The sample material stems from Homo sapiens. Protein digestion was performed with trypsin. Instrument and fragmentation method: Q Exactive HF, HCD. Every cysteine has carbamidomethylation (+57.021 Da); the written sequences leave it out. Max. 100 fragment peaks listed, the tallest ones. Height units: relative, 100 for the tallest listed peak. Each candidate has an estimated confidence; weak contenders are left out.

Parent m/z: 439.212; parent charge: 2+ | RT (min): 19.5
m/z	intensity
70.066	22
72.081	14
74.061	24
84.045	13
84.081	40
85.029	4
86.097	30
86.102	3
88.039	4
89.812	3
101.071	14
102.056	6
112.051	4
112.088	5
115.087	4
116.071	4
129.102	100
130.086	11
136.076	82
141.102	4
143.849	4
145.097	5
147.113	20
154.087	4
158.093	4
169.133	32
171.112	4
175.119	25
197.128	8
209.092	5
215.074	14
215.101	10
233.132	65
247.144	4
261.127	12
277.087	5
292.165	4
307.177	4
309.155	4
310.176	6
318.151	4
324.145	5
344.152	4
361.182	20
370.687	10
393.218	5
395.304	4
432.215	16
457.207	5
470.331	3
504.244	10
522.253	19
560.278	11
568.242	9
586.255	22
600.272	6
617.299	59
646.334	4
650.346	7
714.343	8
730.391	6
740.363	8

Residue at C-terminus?
Arginine, i.e. R.

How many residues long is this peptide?
A total of 8 residues.

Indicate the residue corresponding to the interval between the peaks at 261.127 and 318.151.
The distance between the peaks is 57.024, which fits the residue mass of glycine (G), 57.021.

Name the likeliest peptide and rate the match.
M[+15.9949]LGQAGER
Assignment confidence: very high, 99%

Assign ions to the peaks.
233.132 a2
617.299 y6
86.097 Imm-L/I
175.119 y1
361.182 y3
432.215 y4
101.071 Imm-Q
84.045 Imm-E-H2O
261.127 b2
560.278 y5
197.128 b2-CH4SO
102.056 Imm-E
730.391 y7
600.272 y6-NH3
112.088 Imm-R-NH3
344.152 y3-NH3
309.155 y6(2+)
158.093 y1-NH3
318.151 b3

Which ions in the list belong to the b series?
b2 and b3.

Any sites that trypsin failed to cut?
It has none.